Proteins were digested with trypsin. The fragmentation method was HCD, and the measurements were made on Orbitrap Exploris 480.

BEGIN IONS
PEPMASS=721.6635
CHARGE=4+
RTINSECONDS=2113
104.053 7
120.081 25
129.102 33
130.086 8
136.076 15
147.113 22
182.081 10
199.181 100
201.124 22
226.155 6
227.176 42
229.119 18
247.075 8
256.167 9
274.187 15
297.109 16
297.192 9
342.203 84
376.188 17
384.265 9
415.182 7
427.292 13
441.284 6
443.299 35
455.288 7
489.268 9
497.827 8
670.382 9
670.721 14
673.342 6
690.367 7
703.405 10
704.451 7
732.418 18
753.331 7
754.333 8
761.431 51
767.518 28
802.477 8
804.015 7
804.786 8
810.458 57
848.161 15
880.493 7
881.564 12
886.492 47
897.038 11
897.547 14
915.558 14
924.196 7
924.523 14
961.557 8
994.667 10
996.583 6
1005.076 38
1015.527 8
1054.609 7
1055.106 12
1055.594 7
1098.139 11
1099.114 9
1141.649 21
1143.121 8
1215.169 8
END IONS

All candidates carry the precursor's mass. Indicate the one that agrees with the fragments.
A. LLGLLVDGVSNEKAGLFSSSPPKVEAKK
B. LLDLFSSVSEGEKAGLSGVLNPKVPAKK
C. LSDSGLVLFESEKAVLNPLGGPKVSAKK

B fits best.

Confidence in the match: 99%
Annotated peaks: F immonium (120.081), y1-H2O (129.102), y1-NH3 (130.086), y1 (147.113), a2 (199.181), int(LS) (201.124), int(PK) (226.155), b2 (227.176), int(LD) (229.119), int(PAK) (297.192), b3 (342.203), int(DLF) (376.188), y7^2 (384.265), a4 (427.292), y8^2 (441.284), y4 (443.299), b4 (455.288), y9^2 (497.827), y20^3 (670.382), y20^3 13C (670.721), y21^3 (703.405), y14^2 (704.451), y22^3 (732.418), y23^3 (761.431), y7 (767.518), y16^2 (804.015), y24^3 (810.458), y25^3 (848.161), y8 (881.564), y26^3 (886.492), y18^2 (897.038), y18^2 13C (897.547), y27^3 (924.196), y27^3 13C (924.523), y19^2 (961.557), y20^2 (1005.076), y21^2 (1054.609), y21^2 13C (1055.106), y22^2 (1098.139), y23^2 (1141.649), y24^2 (1215.169)